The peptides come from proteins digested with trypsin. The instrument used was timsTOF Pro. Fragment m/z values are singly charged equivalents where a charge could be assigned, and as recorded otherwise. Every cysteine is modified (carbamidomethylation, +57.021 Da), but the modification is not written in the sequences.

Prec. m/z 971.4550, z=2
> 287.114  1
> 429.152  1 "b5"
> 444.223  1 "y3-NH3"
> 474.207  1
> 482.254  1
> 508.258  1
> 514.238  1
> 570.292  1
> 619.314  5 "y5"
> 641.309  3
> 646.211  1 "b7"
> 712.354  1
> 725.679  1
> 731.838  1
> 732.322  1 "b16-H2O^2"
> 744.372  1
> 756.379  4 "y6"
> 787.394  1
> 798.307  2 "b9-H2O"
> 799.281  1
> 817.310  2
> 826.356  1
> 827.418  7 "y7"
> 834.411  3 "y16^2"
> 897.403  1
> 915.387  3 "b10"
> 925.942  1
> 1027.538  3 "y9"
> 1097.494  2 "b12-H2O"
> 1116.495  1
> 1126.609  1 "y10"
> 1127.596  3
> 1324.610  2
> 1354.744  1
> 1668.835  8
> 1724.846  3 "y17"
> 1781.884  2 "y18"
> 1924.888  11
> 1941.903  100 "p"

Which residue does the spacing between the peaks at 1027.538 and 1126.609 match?
Observed 99.071, residue mass 99.068, matched to valine (V).

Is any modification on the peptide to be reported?
Modifications to report: none.

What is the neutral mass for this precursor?
1940.895 Da, from (m/z − 1.00728) × 2.

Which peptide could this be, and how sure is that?
1. CGGPGCGGLVTVAHSAWQK | near certain

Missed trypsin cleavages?
No missed cleavages.

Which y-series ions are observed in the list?
y5, y6, y7, y9, y10, y16, y17 and y18.